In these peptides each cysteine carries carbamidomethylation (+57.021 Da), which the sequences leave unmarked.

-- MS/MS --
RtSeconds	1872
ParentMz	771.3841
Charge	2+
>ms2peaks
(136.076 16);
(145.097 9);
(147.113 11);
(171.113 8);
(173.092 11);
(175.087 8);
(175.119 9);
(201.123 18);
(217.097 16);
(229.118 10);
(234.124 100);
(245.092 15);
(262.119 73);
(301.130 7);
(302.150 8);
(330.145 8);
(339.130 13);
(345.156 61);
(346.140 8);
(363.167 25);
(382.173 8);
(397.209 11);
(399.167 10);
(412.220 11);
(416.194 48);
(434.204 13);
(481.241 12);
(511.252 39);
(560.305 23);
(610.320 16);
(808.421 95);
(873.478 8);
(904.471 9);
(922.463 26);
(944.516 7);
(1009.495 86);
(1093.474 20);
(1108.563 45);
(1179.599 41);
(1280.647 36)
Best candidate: NFTAVSNPTVNSYK
Confidence in the match: 0.99
Competing matches: none in contention
Mass error: +1.0 ppm; Bonds covered: 10 of 13; Precursor neutral mass: 1540.754 Da; Stretches of unproven order: N1-F2, P8-T9, S12-Y13
Peak assignments: 147.113 (y1); 397.209 (y3); 511.252 (y4); 610.320 (y5); 808.421 (y7); 922.463 (y8); 1009.495 (y9); 1108.563 (y10); 1179.599 (y11); 1280.647 (y12); 262.119 (b2); 363.167 (b3); 434.204 (b4); 245.092 (b2-NH3); 345.156 (b3-H2O); 346.140 (b3-NH3); 416.194 (b4-H2O); 234.124 (a2); 145.097 (int TA-CO); 171.113 (int AV); 173.092 (int TA); 201.123 (int TV); 412.220 (int NPTV); 136.076 (imm. Y)

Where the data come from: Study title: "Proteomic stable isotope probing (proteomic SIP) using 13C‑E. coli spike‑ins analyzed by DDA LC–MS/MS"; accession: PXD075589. Conditions of this sample: organism: mouse gut microbiome with Escherichia coli spike-in; material: feces peptides spiked with E. coli peptides; treatment: 13C-labeled E. coli peptide spike-in; dose: 2 atom% 13C. The proteins underwent trypsin digestion. Mass spectrometer: Orbitrap Fusion. Fragmentation method: HCD.